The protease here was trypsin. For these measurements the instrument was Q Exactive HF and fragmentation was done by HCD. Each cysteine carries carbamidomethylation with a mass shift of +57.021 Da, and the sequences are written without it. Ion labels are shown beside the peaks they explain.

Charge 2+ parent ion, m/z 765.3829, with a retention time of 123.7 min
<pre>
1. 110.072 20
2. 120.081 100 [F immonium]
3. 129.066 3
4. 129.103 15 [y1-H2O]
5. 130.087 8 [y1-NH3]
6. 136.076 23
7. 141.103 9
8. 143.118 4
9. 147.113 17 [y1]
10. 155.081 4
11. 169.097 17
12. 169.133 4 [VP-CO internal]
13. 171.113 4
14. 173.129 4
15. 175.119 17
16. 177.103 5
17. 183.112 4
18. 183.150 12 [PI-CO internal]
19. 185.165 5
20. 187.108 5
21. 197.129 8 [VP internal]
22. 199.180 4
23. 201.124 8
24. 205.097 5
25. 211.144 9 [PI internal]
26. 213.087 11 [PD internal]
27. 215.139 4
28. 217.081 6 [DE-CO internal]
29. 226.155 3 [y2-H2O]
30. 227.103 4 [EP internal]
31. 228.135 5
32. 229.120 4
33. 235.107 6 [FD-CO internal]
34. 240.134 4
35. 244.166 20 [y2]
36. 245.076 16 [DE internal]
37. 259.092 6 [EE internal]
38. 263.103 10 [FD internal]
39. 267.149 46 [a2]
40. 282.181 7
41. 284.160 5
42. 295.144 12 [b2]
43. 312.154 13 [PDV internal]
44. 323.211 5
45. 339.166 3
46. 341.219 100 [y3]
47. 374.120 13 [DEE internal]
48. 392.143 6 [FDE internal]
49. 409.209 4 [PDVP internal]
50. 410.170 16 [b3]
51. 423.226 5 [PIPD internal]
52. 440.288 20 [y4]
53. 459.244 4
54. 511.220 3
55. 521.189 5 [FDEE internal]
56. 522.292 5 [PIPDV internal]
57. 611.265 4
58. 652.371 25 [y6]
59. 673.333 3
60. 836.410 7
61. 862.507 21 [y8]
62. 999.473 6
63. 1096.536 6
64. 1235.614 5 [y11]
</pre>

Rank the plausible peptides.
#1 FFDEEPIPDVPPK (confident, 99%)

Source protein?
Enoyl reductase (ER) domain-containing protein (CELE_ZK829.7, Q23624, Caenorhabditis elegans), residues 21 to 33.

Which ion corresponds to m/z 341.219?
The ion at m/z 341.219 is y3, corresponding to the last 3 residues (PPK), charge 1+.